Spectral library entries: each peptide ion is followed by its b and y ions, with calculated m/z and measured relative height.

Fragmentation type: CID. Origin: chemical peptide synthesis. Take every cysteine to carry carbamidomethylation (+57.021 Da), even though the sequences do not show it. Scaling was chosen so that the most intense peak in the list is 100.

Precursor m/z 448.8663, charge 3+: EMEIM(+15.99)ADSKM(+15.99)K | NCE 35
147.113	1	y1
211.625	1	y3++
255.141	6	y4++
261.090	1	b2
294.148	1	y2
312.655	7	y5++
348.173	32	y6++
390.133	2	b3
421.691	100	y7++
422.243	37	y3
478.233	52	y8++
503.217	1	b4
509.275	1	y4
542.754	89	y9++
599.743	1	b10++
608.275	1	y10++
624.302	1	y5
650.252	1	b5
695.339	1	y6
721.290	1	b6
836.316	1	b7
1051.443	1	b9

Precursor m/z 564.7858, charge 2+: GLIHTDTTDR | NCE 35
171.113	1	b2
175.119	8	y1
284.197	3	b3
290.146	1	y2
304.138	1	y5++
319.169	1	b6++
354.662	1	y6++
391.194	2	y3
420.217	1	b8++
421.256	22	b4
423.191	100	y7++
477.730	1	b9++
479.733	44	y8++
492.241	22	y4
522.303	13	b5
536.275	3	y9++
607.268	24	y5
637.330	12	b6
708.316	77	y6
738.378	2	b7
839.426	1	b8
845.375	46	y7
954.453	14	b9
958.459	5	y8

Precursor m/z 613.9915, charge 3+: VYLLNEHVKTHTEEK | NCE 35
203.103	1	y3++
263.139	8	b2
276.155	2	y2
372.680	1	y6++
376.223	3	b3
405.198	1	y3
435.229	1	b7++
436.727	1	y7++
486.261	1	y8++
489.307	1	b4
506.246	2	y4
548.811	1	b9++
554.791	2	y9++
599.335	3	b10++
603.350	8	b5
619.312	1	y10++
643.305	1	y5
667.864	1	b11++
676.334	11	y11++
718.388	1	b12++
732.876	17	y12++
744.352	2	y6
782.910	9	b13++
789.418	100	y13++
847.431	3	b14++
869.452	1	b7
870.949	18	y14++
872.447	1	y7
968.520	1	b8
971.516	1	y8
1096.615	1	b9
1108.575	1	y9
1237.617	1	y10
1351.660	1	y11

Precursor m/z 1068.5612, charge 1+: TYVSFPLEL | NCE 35
364.187	1	b3
374.229	1	y3
451.219	1	b4
471.281	100	y4
598.287	6	b5
618.350	13	y5
695.340	2	b6
705.382	15	y6
804.450	8	y7
808.424	5	b7
937.467	32	b8
967.513	1	y8

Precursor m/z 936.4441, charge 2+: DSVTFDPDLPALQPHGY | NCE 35
302.135	1	b3
376.162	6	y3
403.182	6	b4
473.214	12	y4
498.269	1	y9++
550.251	3	b5
601.273	15	y5
604.309	4	y11++
661.822	2	y12++
665.278	17	b6
714.357	7	y6
735.357	4	y13++
762.330	1	b7
785.880	12	y14++
817.396	1	b15++
835.415	5	y15++
845.907	2	b16++
877.357	3	b8
878.931	2	y16++
882.447	100	y8
990.441	53	b9
995.531	11	y9
1087.494	2	b10
1110.558	3	y10
1158.531	5	b11
1207.611	93	y11
1271.615	25	b12
1322.638	39	y12
1399.674	22	b13
1469.706	9	y13
1496.727	1	b14
1570.754	3	y14
1633.786	1	b15
1669.822	1	y15
1690.807	1	b16

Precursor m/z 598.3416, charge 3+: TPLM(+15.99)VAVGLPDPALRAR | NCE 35
175.119	1	y1
199.108	2	b2
246.156	1	y2
258.174	1	y4++
312.192	3	b3
342.219	100	y6++
402.257	1	y3
448.259	7	y8++
459.227	6	b4
504.801	4	y9++
515.341	2	y4
533.312	18	y10++
558.296	6	b5
582.846	15	y11++
618.365	34	y12++
629.333	2	b6
667.899	35	y13++
683.431	7	y6
728.401	6	b7
741.417	24	y14++
774.434	1	b15++
785.423	4	b8
798.458	37	y7
809.953	1	b16++
895.511	1	y8
898.507	6	b9
995.559	1	b10
1008.595	1	y9
1065.616	1	y10
1110.586	11	b11